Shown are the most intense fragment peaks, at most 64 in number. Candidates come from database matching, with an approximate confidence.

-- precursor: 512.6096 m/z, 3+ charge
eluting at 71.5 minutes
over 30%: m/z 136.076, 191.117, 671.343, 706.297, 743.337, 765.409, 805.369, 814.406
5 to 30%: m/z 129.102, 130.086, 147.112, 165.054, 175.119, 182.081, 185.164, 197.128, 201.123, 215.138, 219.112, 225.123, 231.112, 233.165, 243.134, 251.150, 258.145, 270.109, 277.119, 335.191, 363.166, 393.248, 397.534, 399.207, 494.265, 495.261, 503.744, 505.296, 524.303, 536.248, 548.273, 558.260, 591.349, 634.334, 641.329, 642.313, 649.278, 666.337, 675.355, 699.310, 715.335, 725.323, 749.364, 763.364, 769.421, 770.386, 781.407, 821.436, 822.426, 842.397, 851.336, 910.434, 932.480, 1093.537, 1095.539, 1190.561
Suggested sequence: VLEVYYKPSYFK [fairly high]
PTMs: none
Molecular formula: C77H110N14O19
Theoretical neutral mass: 1534.8072 Da
Share of listed intensity explained: 18%
Bond coverage: 5 of 11
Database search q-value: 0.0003
Protein match: Uncharacterized protein (g.46548, A0A1B6FPI1)
Residues: 78-89
Precursor neutral mass: 1534.807 Da
Residues whose order the peaks leave open: V1-V4, P8-F11
Fragment ions: 136.076 is Y immonium, 641.329 is y5, 147.112 is y1, 129.102 is y1-H2O, 1095.539 is y8, 185.164 is a2, 130.086 is y1-NH3, 932.480 is y7, 769.421 is y6, 548.273 is y8++

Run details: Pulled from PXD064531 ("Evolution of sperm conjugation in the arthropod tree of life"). Experimental condition: organism: Cuerna striata; material: spermatostyles (pooled from several males); extract: SDS-PAGE gel slice, in-gel tryptic digest; fraction: gel slice 2. Proteins were subjected to digestion with trypsin. Note that the instrument was Orbitrap Fusion Lumos.